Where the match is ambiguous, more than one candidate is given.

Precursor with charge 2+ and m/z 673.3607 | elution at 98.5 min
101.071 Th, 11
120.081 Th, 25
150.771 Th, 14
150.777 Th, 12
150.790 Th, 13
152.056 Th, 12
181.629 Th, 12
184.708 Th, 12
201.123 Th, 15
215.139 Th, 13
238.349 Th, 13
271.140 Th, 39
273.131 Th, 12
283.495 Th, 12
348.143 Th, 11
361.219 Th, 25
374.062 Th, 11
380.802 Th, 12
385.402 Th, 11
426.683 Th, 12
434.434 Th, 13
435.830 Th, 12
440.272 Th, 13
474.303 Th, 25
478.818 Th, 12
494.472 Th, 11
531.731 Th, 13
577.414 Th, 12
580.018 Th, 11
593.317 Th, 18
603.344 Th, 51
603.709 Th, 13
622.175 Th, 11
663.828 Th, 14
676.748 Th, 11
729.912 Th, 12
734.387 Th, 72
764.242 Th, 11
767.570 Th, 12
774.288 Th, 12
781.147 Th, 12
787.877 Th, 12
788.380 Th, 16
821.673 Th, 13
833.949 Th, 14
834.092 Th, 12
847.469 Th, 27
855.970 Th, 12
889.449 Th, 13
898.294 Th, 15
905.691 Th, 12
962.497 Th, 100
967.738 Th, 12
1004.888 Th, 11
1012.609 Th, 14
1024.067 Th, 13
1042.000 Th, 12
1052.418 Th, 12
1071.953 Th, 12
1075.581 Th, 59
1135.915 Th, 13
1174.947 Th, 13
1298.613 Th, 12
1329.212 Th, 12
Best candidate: AAQIDLMELSVR - 99%
Formula: C57H100N16O19S; Calculated mass: 1344.7071 Da; Precursor mass error: -0.2 ppm; Matched intensity: 39%; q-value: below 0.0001; Source protein: ATP-grasp domain-containing protein (CHLRE_13g582800v5, A0A2K3D0I5); Position in protein: 455-466
Assigned peaks: 101.071 = Q immonium, 271.140 = b3, 361.219 = y3, 474.303 = y4, 593.317 = y10-18^2, 603.344 = y5, 734.387 = y6, 847.469 = y7, 962.497 = y8, 1075.581 = y9

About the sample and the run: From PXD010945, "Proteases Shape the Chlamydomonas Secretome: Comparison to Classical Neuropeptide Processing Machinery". The origin of the sample is Chlamydomonas reinhardtii. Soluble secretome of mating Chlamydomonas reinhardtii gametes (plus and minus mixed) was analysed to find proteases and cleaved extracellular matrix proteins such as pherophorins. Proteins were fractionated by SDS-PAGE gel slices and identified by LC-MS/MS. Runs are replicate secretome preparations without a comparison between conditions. Soluble mating secretome separated by SDS-PAGE, gel slices in-gel digested with trypsin; nanoUPLC C18 reversed-phase, 3-35% acetonitrile gradient, Orbitrap Fusion DDA; Mascot search. The sample: material: soluble secretome of mating gametes; extract: SDS-PAGE gel slice, tryptic digest. Protease for the digest: trypsin. The instrument used was Orbitrap Fusion.